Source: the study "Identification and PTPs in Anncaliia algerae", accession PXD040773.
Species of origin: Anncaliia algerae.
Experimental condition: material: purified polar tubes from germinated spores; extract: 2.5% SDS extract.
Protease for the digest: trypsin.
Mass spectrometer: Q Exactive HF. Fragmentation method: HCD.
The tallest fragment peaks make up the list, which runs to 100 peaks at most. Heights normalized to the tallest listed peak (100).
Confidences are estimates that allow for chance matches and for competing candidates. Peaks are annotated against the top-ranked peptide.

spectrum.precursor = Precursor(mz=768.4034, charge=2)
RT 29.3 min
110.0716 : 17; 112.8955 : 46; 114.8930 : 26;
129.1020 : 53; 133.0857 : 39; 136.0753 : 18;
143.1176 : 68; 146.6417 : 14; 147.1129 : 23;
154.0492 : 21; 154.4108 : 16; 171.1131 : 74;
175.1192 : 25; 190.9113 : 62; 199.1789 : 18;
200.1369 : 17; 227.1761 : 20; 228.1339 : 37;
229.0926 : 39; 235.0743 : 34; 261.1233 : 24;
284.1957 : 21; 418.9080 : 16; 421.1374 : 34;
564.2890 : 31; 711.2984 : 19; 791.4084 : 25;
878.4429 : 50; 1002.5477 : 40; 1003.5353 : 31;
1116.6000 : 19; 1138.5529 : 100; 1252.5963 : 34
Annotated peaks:
| m/z | ion |
|---|---|
| 175.1192 | y1 +R |
| 564.2890 | y4 +NFQ |
| 791.4084 | y6 +QV |
| 878.4429 | y7 +S |
| 1138.5529 | y9 +PY |
| 1252.5963 | y10 +N |
| 171.1131 | b2 +AV |
| 284.1957 | b3 +I |
| 143.1176 | a2 |
| 200.1369 | int. IN-CO |
| 228.1339 | int. IN |
| 261.1233 | int. PY |
| 136.0753 | Y immonium |
Match: AVINPYSQVNFQR
Reliability: firm, 99%
Competing matches: none found
Elemental formula: C69H106N20O20 | Error: +2.0 ppm | Explained intensity: 47% | Backbone bonds with an ion: 7 of 12 | Protein match: Protein transport protein SEC23 (H312_03319, A0A059EWJ3) | Organism: Anncaliia algerae | Observed mass: 1534.792 Da